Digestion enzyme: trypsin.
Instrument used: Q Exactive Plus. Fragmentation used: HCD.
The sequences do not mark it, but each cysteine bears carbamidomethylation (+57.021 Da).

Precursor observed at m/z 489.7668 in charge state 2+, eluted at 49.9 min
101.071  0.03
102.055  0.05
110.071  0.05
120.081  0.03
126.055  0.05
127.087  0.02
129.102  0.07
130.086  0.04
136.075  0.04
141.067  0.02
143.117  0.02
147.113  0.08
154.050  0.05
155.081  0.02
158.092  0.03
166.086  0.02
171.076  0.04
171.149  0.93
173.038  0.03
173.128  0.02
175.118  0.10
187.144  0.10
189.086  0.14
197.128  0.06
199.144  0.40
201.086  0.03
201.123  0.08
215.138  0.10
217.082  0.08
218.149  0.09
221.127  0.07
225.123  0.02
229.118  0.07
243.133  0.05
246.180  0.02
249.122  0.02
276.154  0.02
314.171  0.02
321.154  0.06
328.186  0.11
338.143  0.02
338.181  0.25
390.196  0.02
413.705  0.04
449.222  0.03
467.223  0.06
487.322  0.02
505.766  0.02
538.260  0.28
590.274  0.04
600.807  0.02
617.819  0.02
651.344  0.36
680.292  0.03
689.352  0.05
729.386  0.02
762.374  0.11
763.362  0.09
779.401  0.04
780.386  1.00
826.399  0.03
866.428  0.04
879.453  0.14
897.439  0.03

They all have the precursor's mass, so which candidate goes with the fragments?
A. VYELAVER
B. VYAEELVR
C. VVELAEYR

C, sequence VVELAEYR. Ion types: b and y; matched: 2 for A, 2 for B and 9 for C.

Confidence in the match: very strong, 99%
Annotation:
- 102.055: E immonium
- 136.075: Y immonium
- 158.092: y(1)-NH3
- 171.149: a(2)
- 175.118: y(1)
- 199.144: b(2)
- 201.086: int(AE)
- 201.123: int(VE-CO)
- 215.138: int(EL-CO)
- 225.123: int(EL-H2O)
- 229.118: int(VE)
- 243.133: int(EL)
- 314.171: int(ELA)
- 321.154: y(2)-NH3
- 328.186: b(3)
- 338.181: y(2)
- 467.223: y(3)
- 538.260: y(4)
- 651.344: y(5)
- 762.374: y(6)-H2O
- 763.362: y(6)-NH3
- 780.386: y(6)
- 879.453: y(7)
Likely co-fragmented peptide: SEELIAHVAEGDAK (3+, m/z 490.25): y(1) 147.113, b(2) 217.082, y(2) 218.149, y(4) 390.196, y(6) 590.274, y(8) 826.399, y(9) 897.439